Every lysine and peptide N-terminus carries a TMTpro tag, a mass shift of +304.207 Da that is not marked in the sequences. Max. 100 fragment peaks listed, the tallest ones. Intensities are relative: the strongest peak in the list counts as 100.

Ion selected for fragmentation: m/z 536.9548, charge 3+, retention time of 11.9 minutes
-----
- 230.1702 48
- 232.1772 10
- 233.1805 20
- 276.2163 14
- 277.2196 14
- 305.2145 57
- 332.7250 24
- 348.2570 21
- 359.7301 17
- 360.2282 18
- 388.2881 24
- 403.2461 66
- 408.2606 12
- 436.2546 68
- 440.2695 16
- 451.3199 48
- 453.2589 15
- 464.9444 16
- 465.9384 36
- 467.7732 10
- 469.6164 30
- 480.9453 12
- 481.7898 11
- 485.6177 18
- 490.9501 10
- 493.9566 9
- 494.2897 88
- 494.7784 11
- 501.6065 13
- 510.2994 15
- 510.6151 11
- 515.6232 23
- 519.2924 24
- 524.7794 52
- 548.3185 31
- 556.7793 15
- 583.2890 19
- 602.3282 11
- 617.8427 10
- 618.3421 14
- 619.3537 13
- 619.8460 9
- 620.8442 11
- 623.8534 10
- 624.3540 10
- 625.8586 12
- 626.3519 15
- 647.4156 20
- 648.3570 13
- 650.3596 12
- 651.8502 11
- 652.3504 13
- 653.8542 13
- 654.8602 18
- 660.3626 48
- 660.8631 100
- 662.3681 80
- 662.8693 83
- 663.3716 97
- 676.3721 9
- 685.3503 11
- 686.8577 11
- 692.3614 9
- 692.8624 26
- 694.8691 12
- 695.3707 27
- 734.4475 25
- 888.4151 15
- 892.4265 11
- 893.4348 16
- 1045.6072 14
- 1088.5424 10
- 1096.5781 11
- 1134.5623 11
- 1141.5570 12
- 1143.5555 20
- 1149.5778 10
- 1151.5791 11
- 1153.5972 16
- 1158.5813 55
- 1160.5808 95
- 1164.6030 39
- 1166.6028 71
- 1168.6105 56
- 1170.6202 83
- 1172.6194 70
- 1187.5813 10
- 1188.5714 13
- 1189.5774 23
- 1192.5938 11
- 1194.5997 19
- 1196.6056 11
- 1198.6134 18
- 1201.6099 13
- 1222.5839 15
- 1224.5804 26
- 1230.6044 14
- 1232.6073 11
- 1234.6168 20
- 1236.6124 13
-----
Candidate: MM[+15.9949]M[+15.9949]QSGRK
Posterior probability: 90%
Lower-ranked matches: none found
Theoretical neutral mass: 1607.8443 Da; Precursor mass error: -1.1 ppm; Intensity explained: 13%; Backbone bonds with an ion: 5 of 7; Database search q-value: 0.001; Measured neutral mass: 1607.843 Da
Fragment annotation:
intact tag	305.21
y3++	332.73
a1+	408.26
b1+	436.25
y5++	440.27
y1+	451.32
precursor-CH4SO+++	515.62
b2-CH4SO+	519.29
b2+	583.29
y3-NH3+	647.42
y4-NH3+	734.45

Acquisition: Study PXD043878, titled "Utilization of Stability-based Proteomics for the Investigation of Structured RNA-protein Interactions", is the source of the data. Sampled organism(s): Homo sapiens. Conditions of this sample: strain: LNCaP; material: nuclear lysate. The proteins underwent trypsin digestion. Spectra from Orbitrap Exploris 480, fragmentation method HCD.